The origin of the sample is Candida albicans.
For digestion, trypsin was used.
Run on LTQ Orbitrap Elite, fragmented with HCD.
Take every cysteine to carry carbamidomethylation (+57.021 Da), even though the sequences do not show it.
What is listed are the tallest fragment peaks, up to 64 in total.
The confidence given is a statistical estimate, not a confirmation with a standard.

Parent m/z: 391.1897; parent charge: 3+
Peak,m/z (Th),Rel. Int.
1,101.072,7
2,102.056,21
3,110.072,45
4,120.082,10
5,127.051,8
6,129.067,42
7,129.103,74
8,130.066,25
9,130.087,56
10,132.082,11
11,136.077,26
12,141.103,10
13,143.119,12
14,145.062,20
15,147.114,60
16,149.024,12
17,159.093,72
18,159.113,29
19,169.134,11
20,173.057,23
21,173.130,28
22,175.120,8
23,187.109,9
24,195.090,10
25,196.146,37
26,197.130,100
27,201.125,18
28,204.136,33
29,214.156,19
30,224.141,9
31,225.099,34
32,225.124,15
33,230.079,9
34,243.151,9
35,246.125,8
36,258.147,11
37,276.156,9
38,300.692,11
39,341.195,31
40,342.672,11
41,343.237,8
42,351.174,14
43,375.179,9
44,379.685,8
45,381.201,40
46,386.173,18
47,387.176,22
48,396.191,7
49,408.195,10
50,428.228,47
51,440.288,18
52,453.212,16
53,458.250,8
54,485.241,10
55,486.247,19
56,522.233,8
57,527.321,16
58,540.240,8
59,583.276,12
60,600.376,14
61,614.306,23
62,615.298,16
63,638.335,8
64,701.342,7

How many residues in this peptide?
It contains 11 residues.

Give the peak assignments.
147.11 y1; 204.14 y2; 341.20 y3; 428.23 y4; 614.31 y5; 701.34 y6; 351.17 y6++; 379.69 y7++; 408.20 y8++; 129.10 y1-H2O; 130.09 y1-NH3; 187.11 y2-NH3; 224.14 b2-H2O; 225.12 b2-NH3; 396.19 b4-H2O; 453.21 b5-H2O; 540.24 b6-H2O; 101.07 a1; 214.16 a2; 230.08 DGG internal; 110.07 imm. H; 159.09 imm. W

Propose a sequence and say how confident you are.
QIDGGSWSHGK (almost certain)